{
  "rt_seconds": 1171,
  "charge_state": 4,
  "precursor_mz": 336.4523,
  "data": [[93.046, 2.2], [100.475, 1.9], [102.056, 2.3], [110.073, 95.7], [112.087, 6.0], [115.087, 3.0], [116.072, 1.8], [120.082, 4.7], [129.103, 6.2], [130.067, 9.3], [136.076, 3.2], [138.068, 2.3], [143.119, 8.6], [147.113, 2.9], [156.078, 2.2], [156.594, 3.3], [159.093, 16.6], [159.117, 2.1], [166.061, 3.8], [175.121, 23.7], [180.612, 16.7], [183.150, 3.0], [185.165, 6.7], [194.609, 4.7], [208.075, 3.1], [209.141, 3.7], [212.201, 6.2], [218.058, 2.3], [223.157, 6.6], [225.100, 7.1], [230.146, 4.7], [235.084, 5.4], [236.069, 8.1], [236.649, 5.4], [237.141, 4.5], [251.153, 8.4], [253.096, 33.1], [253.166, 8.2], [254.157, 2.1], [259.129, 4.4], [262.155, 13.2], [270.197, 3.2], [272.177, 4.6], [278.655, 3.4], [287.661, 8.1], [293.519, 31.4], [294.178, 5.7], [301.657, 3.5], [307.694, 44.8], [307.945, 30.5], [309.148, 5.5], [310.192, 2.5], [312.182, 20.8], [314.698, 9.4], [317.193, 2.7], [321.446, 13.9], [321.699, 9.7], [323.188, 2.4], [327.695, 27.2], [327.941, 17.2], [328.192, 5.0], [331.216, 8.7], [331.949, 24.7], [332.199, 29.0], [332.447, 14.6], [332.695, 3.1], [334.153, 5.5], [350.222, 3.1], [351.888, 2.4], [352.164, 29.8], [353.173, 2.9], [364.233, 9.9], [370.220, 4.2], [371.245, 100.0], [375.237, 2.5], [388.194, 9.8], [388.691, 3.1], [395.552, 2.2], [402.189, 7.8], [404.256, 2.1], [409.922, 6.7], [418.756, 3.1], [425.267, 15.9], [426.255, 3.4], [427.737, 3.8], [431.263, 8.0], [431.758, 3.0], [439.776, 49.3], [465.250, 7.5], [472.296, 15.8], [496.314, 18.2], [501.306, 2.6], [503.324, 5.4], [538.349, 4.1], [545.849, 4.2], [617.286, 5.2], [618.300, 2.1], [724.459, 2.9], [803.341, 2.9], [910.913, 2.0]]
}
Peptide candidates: {"DHVLHLRPLSR": "99%"}
Modifications: none
Molecular formula: C59H99N21O15
Error: +12.7 ppm
Explained intensity: 64%
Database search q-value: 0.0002
Protein match: Nucleolar protein 6 (NOL6, Q9H6R4)
Protein positions: 471-481
Precursor neutral mass: 1341.780 Da
Peptide ends: one end was not made by the enzyme
Order not shown by the fragments: none
Ions assigned: 110.073 H immonium | 112.087 R-NH3 immonium | 175.121 y1 | 223.157 internal LH-CO | 225.100 a2 | 235.084 b2-H2O | 236.649 y4^2+ | 251.153 internal LH | 253.096 b2 | 262.155 y2 | 293.519 y7^3+ | 301.657 b5^2+ | 307.694 y10^4+ | 307.945 y10^4+ isotope | 314.698 y5^2+ | 331.216 y8^3+ | 331.949 p-H2O^4+ | 332.199 p-NH3^4+ | 332.447 p-NH3^4+ isotope | 332.695 p-NH3^4+ 2nd isotope | 334.153 b3-H2O | 350.222 internal HVL | 352.164 b3 | 364.233 y9^3+ | 371.245 y6^2+ | 375.237 y3 | 409.922 y10^3+ | 427.737 b7-NH3^2+ | 431.263 y7-NH3^2+ | 439.776 y7^2+ | 465.250 b4 | 472.296 y4 | 496.314 y8^2+ | 545.849 y9^2+ | 724.459 y6-NH3

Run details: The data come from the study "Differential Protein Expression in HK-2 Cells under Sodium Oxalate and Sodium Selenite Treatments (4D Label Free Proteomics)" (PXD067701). organism=Homo sapiens. Sample details: strain: HK-2; material: cells. Proteins were subjected to digestion with trypsin. Instrument = Q Exactive; fragmentation = HCD.